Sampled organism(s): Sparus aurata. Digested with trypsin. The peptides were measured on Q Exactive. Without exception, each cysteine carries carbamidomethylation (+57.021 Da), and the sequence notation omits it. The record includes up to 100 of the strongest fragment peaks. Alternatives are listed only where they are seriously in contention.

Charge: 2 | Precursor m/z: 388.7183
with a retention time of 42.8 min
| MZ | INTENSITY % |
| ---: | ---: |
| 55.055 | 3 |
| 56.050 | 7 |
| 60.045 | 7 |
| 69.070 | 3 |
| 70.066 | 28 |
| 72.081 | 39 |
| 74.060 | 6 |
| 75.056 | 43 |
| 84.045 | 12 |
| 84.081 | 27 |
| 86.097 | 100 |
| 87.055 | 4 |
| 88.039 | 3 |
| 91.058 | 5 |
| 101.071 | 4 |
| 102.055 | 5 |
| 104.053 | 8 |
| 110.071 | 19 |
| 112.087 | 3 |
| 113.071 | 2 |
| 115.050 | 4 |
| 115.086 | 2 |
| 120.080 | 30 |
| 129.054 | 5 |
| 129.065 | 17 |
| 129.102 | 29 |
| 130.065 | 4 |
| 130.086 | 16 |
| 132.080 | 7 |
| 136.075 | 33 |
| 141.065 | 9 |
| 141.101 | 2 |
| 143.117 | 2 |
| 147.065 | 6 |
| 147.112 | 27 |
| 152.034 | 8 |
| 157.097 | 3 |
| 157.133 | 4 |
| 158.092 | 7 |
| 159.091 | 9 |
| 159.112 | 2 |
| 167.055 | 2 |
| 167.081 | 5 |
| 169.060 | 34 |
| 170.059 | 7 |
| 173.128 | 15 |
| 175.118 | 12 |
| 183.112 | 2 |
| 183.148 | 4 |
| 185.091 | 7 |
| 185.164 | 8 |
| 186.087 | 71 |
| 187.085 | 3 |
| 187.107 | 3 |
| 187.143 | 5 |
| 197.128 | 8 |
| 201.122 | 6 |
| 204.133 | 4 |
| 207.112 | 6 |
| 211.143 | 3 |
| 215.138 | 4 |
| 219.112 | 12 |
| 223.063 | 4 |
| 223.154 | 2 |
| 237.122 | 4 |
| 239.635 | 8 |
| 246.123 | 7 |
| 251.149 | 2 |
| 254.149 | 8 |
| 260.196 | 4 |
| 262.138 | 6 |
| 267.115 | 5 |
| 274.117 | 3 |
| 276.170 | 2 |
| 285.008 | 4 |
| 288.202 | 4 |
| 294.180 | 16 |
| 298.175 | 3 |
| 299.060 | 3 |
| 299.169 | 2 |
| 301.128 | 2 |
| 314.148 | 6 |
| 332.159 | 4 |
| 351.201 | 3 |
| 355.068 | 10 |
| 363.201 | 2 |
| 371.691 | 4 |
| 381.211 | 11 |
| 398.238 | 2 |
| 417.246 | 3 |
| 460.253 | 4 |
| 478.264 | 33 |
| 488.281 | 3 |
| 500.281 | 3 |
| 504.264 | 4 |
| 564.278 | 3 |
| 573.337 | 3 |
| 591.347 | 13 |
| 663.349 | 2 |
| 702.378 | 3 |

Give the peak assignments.
immonium L/I (86.097), b2 (186.087), b2-NH3 (169.060), y4 (478.264), immonium F (120.080), y1-H2O (129.102), immonium P (70.066), y1 (147.112), immonium K-NH3 (84.081), y1-NH3 (130.086), y2 (294.180), y5 (591.347), immonium Q-NH3 (84.045), y3 (381.211), y4++ (239.635), immonium S (60.045), internal-PS (185.091), a2 (158.092), internal-PSF-H2O (314.148), internal-PS-H2O (167.081), y4-H2O (460.253), internal-PSF (332.159), internal-LP-CO (183.148), immonium Q (101.071), internal-LP (211.143), internal-LPS (298.175), internal-PS-CO (157.097), y5-H2O (573.337), y6-H2O++ (351.201), y6-NH3 (702.378), y2-H2O (276.170), b3 (299.169), y3-H2O (363.201)

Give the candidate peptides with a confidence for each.
GQLPSFK
Confidence: 95%

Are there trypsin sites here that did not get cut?
Missed cleavages: none.

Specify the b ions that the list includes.
b2 and b3.